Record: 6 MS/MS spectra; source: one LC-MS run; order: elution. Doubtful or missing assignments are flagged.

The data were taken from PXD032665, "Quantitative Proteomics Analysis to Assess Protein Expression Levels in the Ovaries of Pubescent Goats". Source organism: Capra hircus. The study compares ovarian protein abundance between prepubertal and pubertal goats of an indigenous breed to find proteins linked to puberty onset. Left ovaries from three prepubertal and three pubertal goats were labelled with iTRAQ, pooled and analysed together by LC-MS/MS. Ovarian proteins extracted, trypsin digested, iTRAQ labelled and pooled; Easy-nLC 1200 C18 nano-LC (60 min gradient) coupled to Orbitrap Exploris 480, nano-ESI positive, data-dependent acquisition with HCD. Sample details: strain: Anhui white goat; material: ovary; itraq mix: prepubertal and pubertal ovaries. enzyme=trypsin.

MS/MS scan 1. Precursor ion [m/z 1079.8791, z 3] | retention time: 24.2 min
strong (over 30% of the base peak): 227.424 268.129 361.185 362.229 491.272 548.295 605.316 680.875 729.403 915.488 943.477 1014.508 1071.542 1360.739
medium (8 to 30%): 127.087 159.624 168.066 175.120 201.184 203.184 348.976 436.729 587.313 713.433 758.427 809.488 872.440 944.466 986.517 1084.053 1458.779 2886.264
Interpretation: (itraq8)-GEGGPP(ox)GAAGP(ox)P(ox)GGSGPAGPP(ox)GP(ox)QGVK(itraq8)GER
Certainty: less likely
Could also be: (itraq8)-GEGGPP(ox)GAAGPP(ox)GGSGP(ox)AGPP(ox)GP(ox)QGVK(itraq8)GER - less likely
These differ only in where the modification sits.
Measured neutral mass: 3236.615 Da
Identified fragments (best match): {"y1": 175.12, "int GPP(ox)": 268.13, "y3": 361.19, "b1": 362.23, "b2": 491.27, "b3": 548.30, "b4-H2O": 587.31, "b4": 605.32, "y10++": 680.88, "y11++": 729.40, "b7": 872.44, "b8": 943.48, "a9": 986.52, "b9": 1014.51, "b10": 1071.54, "y20++": 1084.05, "y10": 1360.74}

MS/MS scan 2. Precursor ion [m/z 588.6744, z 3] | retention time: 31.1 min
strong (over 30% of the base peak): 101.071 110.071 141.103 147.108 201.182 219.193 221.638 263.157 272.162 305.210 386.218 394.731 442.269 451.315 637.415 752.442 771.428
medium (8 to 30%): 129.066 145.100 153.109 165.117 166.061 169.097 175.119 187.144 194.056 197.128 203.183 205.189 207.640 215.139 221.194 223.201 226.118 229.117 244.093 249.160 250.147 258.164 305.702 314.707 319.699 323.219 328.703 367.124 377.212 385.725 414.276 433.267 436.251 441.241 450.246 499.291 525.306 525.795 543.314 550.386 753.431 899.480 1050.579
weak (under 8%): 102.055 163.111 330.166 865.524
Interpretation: (itraq8)-HTLN(deam)QIDSVK(itraq8)
Certainty: almost certain
PTMs: an iTRAQ 8-plex tag on the N-terminus, deamidation on N4 and an iTRAQ 8-plex tag on K10
Monoisotopic mass: 1763.0039 Da
Backbone bonds with an ion: 9 of 9
Measured neutral mass: 1763.001 Da
Identified fragments: {"Imm-Q": 101.07, "Imm-H": 110.07, "int TL-CO": 187.14, "int TL-H2O": 197.13, "int TL": 215.14, "b1++": 221.64, "int LN(deam)": 229.12, "int N(deam)Q": 244.09, "b2-H2O++": 263.16, "b2++": 272.16, "intact tag": 305.21, "b3-H2O++": 319.70, "b3++": 328.70, "int TLN(deam)": 330.17, "b4-H2O++": 377.21, "b4++": 386.22, "a1": 414.28, "y5++": 433.27, "b5-H2O++": 441.24, "b1": 442.27, "b5++": 450.25, "y1": 451.32, "b2-H2O": 525.31, "b2": 543.31, "y2": 550.39, "y3": 637.42, "y4": 752.44, "b4": 771.43, "y5": 865.52, "b5": 899.48}

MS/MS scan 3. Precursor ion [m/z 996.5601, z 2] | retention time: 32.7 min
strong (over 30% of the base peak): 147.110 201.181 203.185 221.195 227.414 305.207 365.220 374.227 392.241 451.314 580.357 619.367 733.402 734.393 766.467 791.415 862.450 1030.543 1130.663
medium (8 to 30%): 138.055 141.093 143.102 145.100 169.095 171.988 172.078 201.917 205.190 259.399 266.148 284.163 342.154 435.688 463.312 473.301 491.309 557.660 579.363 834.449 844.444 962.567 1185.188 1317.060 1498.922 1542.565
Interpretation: (itraq8)-SVQN(deam)GAPAPVSVEK(itraq8)
Certainty: almost certain
PTMs: an iTRAQ 8-plex tag on the N-terminus, deamidation on N4 and an iTRAQ 8-plex tag on K14
Monoisotopic mass: 1991.1149 Da
Backbone bonds with an ion: 9 of 13
Measured neutral mass: 1991.106 Da
Identified fragments: {"int AP": 169.10, "int PAP": 266.15, "b1": 392.24, "y1": 451.31, "a2": 463.31, "b2-H2O": 473.30, "b2": 491.31, "y2": 580.36, "b3": 619.37, "b4": 734.39, "b5": 791.42, "b6-H2O": 844.44, "b6": 862.45, "y6": 962.57, "b8": 1030.54, "y8": 1130.66}

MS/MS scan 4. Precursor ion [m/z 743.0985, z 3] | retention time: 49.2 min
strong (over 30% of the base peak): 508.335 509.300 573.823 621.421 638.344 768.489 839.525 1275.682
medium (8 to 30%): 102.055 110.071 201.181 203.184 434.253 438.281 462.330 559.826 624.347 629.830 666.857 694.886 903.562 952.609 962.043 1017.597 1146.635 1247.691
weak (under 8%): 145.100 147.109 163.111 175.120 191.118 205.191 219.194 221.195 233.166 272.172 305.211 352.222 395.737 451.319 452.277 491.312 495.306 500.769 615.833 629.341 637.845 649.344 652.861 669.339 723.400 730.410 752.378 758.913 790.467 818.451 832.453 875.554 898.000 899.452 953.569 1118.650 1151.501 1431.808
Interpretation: unidentified
Measured neutral mass: 2226.274 Da

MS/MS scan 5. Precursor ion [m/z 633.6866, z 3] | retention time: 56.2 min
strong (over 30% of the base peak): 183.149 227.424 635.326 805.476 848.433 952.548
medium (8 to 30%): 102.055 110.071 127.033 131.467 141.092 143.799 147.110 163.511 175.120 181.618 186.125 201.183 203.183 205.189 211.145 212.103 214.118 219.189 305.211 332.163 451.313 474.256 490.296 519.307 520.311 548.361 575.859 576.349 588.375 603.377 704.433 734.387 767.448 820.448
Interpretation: (itraq8)-GTD(cam)VNVFTTILTTR
Certainty: more likely than not
Measured neutral mass: 1898.038 Da
Identified fragments: {"y1": 175.12, "intact tag": 305.21, "y4": 490.30, "y5": 603.38, "b3": 635.33, "y6": 704.43, "b4": 734.39, "y7": 805.48, "a5": 820.45, "b5": 848.43, "y8": 952.55}

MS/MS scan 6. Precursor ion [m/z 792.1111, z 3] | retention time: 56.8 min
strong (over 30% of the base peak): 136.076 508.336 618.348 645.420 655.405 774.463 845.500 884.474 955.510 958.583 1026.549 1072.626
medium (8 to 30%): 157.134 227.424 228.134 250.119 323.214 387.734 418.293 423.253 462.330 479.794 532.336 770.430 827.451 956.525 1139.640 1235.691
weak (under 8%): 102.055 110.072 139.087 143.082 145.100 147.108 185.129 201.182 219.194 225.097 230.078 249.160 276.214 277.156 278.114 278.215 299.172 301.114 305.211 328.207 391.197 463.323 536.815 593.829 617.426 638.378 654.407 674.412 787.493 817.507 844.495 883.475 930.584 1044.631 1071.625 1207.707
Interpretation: no confident match
Measured neutral mass: 2373.311 Da